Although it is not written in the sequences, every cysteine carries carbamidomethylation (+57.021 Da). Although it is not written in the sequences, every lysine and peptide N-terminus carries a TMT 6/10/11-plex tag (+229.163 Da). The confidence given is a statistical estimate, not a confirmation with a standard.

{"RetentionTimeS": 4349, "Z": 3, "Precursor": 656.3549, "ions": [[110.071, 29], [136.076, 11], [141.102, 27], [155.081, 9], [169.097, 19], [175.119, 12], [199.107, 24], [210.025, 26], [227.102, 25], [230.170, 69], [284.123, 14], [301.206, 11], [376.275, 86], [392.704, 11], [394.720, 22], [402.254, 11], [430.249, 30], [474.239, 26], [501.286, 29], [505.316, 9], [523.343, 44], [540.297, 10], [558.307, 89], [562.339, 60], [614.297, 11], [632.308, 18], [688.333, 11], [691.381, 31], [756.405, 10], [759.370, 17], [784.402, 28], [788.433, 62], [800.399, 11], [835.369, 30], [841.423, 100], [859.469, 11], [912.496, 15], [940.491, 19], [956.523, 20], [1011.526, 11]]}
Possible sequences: {"AEAGPEGVAPAPEGEK": "very strong, 99%"}
Share of listed intensity explained: 77% | Organism: Homo sapiens
Interpreted peaks: 376.275 = y(1) | 505.316 = y(2) | 562.339 = y(3) | 691.381 = y(4) | 788.433 = y(5) | 394.720 = y(5)^2 | 859.469 = y(6) | 956.523 = y(7) | 301.206 = b(1) | 430.249 = b(2) | 501.286 = b(3) | 558.307 = b(4) | 784.402 = b(6) | 841.423 = b(7) | 940.491 = b(8) | 1011.526 = b(9) | 540.297 = b(4)-H2O | 402.254 = a(2) | 756.405 = a(6) | 912.496 = a(8) | 141.102 = internal AP-CO | 155.081 = internal GP | 169.097 = internal AP | 199.107 = internal PE-CO | 227.102 = internal PE | 284.123 = internal GPE | 230.170 = tag ion

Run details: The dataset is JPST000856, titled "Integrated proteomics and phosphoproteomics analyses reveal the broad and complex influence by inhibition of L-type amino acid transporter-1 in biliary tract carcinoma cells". The sample derives from Homo sapiens. Sample details: strain: KKU-055; material: biliary tract cancer cells; extract: whole proteome. Proteins were proteolysed with trypsin. The instrument in this experiment was Q Exactive.